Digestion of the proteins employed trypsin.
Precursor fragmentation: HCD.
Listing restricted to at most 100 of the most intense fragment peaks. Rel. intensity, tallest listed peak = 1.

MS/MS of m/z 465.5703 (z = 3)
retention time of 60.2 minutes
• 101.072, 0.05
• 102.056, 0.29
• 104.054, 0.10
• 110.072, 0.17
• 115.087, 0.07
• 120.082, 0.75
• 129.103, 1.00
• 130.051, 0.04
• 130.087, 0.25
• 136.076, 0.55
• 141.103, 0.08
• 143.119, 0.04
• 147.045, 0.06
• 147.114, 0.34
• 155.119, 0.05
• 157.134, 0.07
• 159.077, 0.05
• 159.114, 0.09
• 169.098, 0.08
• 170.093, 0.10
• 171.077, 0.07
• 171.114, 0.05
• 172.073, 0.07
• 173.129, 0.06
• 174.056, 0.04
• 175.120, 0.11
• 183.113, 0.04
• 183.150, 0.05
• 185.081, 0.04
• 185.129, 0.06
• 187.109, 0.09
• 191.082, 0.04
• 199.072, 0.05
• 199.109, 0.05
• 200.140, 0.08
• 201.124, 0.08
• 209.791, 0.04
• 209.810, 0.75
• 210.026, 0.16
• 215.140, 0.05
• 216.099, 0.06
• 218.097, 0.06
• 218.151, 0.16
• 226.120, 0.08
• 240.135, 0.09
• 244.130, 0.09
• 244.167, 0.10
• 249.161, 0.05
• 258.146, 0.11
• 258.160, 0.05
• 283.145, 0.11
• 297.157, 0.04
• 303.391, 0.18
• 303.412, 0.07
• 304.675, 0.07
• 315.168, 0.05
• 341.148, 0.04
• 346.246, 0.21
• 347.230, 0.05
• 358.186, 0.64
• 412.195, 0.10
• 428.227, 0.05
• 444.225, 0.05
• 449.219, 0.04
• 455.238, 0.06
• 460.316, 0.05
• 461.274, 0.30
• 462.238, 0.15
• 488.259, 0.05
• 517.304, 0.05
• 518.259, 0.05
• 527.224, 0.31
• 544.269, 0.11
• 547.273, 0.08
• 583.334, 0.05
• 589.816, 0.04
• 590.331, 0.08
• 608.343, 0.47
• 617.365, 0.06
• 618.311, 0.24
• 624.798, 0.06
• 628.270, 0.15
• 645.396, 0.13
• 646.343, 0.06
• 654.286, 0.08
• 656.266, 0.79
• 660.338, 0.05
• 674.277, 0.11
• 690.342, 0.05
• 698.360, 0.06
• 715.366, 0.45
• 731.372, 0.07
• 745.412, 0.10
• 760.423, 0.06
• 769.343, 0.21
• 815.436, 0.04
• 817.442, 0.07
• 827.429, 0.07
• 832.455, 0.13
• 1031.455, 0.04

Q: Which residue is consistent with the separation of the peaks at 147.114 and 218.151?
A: Gap of 71.037 observed, consistent with residue mass 71.037 for alanine (A).

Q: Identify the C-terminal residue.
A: K = lysine.

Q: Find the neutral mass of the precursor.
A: By the relation M = (m/z − 1.00728) × 3, M is 1393.689 Da.

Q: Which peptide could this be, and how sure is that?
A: ESGRDELFDKAK (0.99)

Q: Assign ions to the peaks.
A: [(147.114, "y(1)"), (218.151, "y(2)"), (346.246, "y(3)"), (461.274, "y(4)"), (608.343, "y(5)"), (304.675, "y(5)^2"), (589.816, "y(10)^2"), (674.277, "b(6)"), (624.798, "b(11)^2"), (129.103, "y(1)-18"), (130.087, "y(1)-17"), (200.140, "y(2)-18"), (201.124, "y(2)-17"), (590.331, "y(5)-18"), (832.455, "y(7)-18"), (199.072, "b(2)-18"), (412.195, "b(4)-18"), (527.224, "b(5)-18"), (656.266, "b(6)-18"), (1031.455, "b(9)-18"), (102.056, "a(1)"), (315.168, "int DKA"), (462.238, "int FDKA"), (120.082, "F immonium")]
Further peaks fit a co-eluting peptide: NGDGQLSLK (2+), giving b(2) 172.073, y(3) 347.230, y(4) 460.316, y(6) 645.396, y(7) 760.423, y(8) 817.442